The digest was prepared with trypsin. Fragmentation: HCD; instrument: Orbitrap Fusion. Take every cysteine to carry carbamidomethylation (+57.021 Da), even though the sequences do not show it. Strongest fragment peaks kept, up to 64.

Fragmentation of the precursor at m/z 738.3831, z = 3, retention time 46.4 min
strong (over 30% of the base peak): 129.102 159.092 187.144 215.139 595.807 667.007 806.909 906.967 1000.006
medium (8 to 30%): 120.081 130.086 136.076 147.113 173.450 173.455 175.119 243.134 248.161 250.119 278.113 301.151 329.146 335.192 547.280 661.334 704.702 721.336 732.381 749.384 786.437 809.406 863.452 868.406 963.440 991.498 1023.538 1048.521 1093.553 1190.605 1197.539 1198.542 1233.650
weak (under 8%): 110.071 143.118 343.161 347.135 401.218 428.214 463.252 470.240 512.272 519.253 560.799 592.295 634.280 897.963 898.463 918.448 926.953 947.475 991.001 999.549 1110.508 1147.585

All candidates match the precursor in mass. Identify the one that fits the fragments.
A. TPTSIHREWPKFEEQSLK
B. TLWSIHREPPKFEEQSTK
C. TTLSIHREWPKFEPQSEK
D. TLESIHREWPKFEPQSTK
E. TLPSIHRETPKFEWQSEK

Candidate B: TLWSIHREPPKFEEQSTK. b and y ions that find a matching peak: 1 for A, 20 for B, 1 for C, 6 for D and 3 for E.

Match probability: 0.99
Fragment ions: H immonium (110.071) | F immonium (120.081) | y(1)-H2O+ (129.102) | y(1)-NH3+ (130.086) | y(1)+ (147.113) | a(2)+ (187.144) | b(2)+ (215.139) | y(2)+ (248.161) | y(3)+ (335.192) | b(3)+ (401.218) | y(4)+ (463.252) | b(4)-H2O+ (470.240) | b(8)++ (512.272) | y(9)++ (547.280) | b(9)++ (560.799) | y(5)+ (592.295) | y(10)++ (595.807) | y(16)+++ (667.007) | y(17)+++ (704.702) | y(6)+ (721.336) | precursor-H2O+++ (732.381) | y(13)++ (806.909) | y(14)++ (863.452) | y(7)+ (868.406) | y(15)-H2O++ (897.963) | y(15)-H2O++ M+1 (898.463) | y(15)++ (906.967) | y(16)-H2O++ (991.001) | y(16)-NH3++ (991.498) | y(16)++ (1000.006) | b(8)+ (1023.538) | y(9)+ (1093.553) | y(10)+ (1190.605)